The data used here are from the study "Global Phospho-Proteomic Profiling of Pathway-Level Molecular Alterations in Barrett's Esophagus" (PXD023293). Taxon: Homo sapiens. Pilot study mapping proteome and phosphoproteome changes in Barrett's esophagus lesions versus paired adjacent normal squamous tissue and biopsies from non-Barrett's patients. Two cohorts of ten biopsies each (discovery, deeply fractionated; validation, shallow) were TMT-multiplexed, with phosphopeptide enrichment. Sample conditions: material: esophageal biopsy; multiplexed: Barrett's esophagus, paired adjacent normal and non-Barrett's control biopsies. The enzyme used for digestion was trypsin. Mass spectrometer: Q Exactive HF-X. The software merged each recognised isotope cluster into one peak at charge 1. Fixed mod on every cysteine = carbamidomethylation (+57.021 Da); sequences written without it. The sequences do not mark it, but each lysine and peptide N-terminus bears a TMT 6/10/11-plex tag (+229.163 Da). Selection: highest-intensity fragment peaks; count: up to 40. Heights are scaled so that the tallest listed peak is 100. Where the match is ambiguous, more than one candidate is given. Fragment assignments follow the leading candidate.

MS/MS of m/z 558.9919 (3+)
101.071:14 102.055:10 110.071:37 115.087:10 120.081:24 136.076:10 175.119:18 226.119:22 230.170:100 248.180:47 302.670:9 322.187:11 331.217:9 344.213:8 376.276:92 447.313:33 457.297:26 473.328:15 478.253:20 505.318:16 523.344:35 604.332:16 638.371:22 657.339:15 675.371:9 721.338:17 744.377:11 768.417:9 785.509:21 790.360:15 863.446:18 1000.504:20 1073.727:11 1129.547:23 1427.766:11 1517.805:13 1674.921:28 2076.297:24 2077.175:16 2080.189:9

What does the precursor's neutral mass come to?
1673.954 Da, calculated as (m/z − 1.00728) × 3.

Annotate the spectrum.
y1 +K (376.28); y2 +A (447.31); y5 +PQL (785.51); b1 +N (344.21); b2 +L (457.30); b3 +M[Oxidation] (604.33); b4 +A (675.37); immonium Q (101.07); cleaved tag (230.17)

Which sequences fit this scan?
* NLM[Oxidation]ASQPQLAK | 0.99

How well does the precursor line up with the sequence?
The calculated value is m/z 558.9920, and the resulting error is -0.1 ppm.